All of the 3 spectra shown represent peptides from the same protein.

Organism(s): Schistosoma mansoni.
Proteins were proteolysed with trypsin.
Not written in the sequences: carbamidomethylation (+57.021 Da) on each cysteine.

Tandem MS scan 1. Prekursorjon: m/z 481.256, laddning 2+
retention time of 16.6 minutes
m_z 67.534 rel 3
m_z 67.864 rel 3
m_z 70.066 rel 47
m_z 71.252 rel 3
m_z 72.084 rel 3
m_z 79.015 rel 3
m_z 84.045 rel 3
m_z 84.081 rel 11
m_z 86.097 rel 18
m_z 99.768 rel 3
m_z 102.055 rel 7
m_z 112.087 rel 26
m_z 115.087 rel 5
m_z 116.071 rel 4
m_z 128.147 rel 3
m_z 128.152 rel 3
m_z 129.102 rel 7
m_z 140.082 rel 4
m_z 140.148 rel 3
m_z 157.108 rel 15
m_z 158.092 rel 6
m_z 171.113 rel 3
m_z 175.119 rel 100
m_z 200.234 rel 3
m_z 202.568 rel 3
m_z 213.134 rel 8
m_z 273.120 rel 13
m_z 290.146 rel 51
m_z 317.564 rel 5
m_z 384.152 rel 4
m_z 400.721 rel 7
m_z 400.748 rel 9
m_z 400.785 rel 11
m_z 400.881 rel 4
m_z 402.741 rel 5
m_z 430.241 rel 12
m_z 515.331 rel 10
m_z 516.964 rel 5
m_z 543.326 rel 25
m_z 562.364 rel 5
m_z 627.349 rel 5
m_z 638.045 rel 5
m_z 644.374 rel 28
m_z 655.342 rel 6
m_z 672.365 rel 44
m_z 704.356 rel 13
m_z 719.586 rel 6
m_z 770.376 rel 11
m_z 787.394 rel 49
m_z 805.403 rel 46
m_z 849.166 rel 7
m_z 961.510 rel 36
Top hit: RTTALEDR, 99%
Ions assigned: 84.045 [Imm-E-18], 86.097 [Imm-L/I], 102.055 [Imm-E], 112.087 [Imm-R-17], 157.108 [y1-18], 158.092 [y1-17], 175.119 [y1], 273.120 [y2-17], 290.146 [y2], 430.241 [b4], 515.331 [a5], 543.326 [b5], 644.374 [a6], 655.342 [b6-17], 672.365 [b6], 704.356 [y6], 787.394 [b7], 805.403 [y7], 961.510 [p]

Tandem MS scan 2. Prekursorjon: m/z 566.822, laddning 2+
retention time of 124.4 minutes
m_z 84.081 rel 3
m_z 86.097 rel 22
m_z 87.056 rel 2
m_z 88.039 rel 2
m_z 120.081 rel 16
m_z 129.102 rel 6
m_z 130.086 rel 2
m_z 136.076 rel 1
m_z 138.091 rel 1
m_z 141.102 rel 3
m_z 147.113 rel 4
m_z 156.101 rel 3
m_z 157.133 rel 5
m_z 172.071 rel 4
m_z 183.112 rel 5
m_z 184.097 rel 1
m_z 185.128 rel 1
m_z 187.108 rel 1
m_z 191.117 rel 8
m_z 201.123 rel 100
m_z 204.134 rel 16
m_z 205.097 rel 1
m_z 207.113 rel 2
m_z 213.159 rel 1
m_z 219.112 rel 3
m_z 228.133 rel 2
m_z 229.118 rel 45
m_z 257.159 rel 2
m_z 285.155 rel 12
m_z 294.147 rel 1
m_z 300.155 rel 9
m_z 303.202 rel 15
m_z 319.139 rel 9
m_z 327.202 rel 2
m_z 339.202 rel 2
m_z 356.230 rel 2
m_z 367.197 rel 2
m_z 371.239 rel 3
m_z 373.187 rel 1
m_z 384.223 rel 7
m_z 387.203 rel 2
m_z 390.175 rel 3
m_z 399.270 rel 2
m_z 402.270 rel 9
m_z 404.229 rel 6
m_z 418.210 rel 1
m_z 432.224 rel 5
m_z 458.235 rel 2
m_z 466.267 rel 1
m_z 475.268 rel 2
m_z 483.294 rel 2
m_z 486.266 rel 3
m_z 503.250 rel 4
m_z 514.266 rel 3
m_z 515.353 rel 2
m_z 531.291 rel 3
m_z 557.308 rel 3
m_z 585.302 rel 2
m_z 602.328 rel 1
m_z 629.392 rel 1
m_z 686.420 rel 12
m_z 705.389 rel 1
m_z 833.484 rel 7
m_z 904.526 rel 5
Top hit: DLAFGNIVVGK, 99%
Ions assigned: 84.081 [Imm-K-17], 86.097 [Imm-L/I], 87.056 [Imm-N], 88.039 [a1], 120.081 [Imm-F], 129.102 [y1-18], 130.086 [y1-17], 147.113 [y1], 157.133 [int(LA-28)], 172.071 [int(GN)], 185.128 [int(LA)], 187.108 [y2-17], 191.117 [int(AF-28)], 201.123 [a2], 204.134 [y2], 205.097 [int(FG)], 213.159 [int(IV)], 219.112 [int(AF)], 228.133 [int(NI)], 229.118 [b2], 285.155 [int(GNI)], 300.155 [b3], 303.202 [y3], 319.139 [int(FGN)], 327.202 [int(NIV)], 384.223 [int(GNIV)], 390.175 [int(AFGN)], 402.270 [y4], 432.224 [int(FGNI)], 515.353 [y5], 629.392 [y6], 686.420 [y7], 833.484 [y8], 904.526 [y9]

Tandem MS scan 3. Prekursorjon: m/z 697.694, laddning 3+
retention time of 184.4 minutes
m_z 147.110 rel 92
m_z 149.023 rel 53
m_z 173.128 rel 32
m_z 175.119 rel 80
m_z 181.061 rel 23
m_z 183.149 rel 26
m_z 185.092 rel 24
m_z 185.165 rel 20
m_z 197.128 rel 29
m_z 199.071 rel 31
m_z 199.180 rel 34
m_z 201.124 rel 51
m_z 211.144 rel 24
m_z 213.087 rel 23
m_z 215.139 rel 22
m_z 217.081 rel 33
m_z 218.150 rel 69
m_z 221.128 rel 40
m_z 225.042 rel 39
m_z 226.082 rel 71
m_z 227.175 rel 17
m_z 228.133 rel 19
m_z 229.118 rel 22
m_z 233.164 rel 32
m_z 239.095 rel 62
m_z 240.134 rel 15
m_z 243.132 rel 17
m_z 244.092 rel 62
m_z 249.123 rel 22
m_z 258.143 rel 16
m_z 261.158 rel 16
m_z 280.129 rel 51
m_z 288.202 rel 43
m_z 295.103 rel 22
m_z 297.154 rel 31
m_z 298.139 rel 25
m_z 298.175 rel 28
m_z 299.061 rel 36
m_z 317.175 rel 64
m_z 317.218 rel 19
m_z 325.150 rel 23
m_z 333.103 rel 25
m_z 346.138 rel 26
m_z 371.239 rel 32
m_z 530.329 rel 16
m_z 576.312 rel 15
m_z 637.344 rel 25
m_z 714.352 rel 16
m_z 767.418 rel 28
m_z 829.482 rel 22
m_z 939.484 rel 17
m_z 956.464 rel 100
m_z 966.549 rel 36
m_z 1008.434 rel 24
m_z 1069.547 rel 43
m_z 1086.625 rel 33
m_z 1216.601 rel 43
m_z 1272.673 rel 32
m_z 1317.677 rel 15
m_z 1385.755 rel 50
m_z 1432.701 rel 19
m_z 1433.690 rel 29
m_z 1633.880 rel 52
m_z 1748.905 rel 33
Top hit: ENVDTFIGELREEIEVAK, 99%
Ions assigned: 147.110 [y1], 201.124 [y2-17], 218.150 [y2], 226.082 [b2-18], 244.092 [b2], 317.218 [y3], 325.150 [b3-18], 1086.625 [y9], 1272.673 [y11], 1385.755 [y12], 1633.880 [y14], 1748.905 [y15]

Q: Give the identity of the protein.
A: Glucose transport protein (GTP1, Q26579).

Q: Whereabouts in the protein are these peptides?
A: ENVDTFIGELREEIEVAK (233-250), DLAFGNIVVGK (471-481), RTTALEDR (482-489).

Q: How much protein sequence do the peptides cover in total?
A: The coverage comes to 37 of 521 residues, or 7%.